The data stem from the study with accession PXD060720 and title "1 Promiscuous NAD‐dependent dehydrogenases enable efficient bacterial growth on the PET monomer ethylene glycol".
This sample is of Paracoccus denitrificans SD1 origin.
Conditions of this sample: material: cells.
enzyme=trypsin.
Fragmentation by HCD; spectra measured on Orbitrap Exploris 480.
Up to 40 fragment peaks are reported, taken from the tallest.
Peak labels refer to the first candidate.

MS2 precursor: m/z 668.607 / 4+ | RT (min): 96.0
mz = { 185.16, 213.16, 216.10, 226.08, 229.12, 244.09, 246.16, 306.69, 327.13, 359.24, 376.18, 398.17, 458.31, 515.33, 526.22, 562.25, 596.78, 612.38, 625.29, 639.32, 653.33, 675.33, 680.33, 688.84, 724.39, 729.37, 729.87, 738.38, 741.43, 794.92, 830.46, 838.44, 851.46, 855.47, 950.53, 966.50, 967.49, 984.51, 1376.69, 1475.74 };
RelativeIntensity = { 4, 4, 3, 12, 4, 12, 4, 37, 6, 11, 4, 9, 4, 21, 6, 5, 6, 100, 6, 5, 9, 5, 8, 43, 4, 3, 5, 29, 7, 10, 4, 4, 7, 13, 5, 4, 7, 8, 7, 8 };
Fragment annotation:
y2 +AR	246.16
y3 +L	359.24
y4 +V	458.31
y5 +G	515.33
y6 +P	612.38
y6++	306.69
y7 +E	741.43
y8 +N	855.47
y9 +E	984.51
b3 +DPN	327.13
b4 +A	398.17
b5 +Q	526.22
b6 +V	625.29
b7 +I	738.38
b11++	596.78
b12++ +L	653.33
b13 +A	1376.69
b13++	688.84
b14 +V	1475.74
b15++ +L	794.92
y8-NH3	838.44
y9-H2O	966.50
y9-NH3	967.49
b13-NH3++	680.33
b14-H2O++	729.37
b14-NH3++	729.87
internal VI-CO	185.16
internal VI	213.16
internal EN-CO	216.10
internal EN-H2O	226.08
internal VE	229.12
internal EN	244.09
Sequence: DPNAQVIESHTLAVLVENEPGVLAR
Certainty: confident, 99%
Formula: C116H191N33O39 | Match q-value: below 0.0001 | Protein match: Acetolactate synthase small subunit (Pden_2170, A1B418) | Position in protein: 20-44 | Neutral mass: 2670.399 Da